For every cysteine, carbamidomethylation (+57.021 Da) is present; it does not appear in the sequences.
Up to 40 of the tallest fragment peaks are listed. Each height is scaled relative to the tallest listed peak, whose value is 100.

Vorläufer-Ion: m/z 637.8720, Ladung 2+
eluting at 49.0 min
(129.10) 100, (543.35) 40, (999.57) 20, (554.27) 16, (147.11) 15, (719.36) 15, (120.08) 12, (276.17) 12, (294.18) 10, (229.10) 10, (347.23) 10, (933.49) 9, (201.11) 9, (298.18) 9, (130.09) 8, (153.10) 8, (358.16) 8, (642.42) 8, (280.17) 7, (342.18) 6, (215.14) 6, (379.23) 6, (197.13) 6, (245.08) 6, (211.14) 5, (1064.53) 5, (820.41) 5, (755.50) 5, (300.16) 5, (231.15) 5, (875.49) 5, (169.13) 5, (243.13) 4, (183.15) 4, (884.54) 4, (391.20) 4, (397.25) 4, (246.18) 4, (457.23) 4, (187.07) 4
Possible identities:
#1 FKDEIVPVTVK - confident
Modified residues: none
Chemical formula: C60H99N13O17
Monoisotopic mass: 1273.7282 Da
Precursor error: +1.0 ppm
Order not shown by the fragments: F1-K2, P7-V8
Interpreted peaks:
147.11  y1+
246.18  y2+
347.23  y3+
543.35  y5+
642.42  y6+
755.50  y7+
884.54  y8+
999.57  y9+
276.17  b2+
391.20  b3+
129.10  y1-H2O+
130.09  y1-NH3+
280.17  int PVT-H2O
298.18  int PVT
358.16  int DEI
397.25  int VPVT
457.23  int DEIV
120.08  immonium F

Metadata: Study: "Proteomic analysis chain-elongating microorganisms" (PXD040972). The sample: organism: Clostridium kluyveri-dominated enrichment culture; material: cell pellet; medium: mineral medium. Protease for the digest: trypsin. Run on Q Exactive, fragmented with HCD.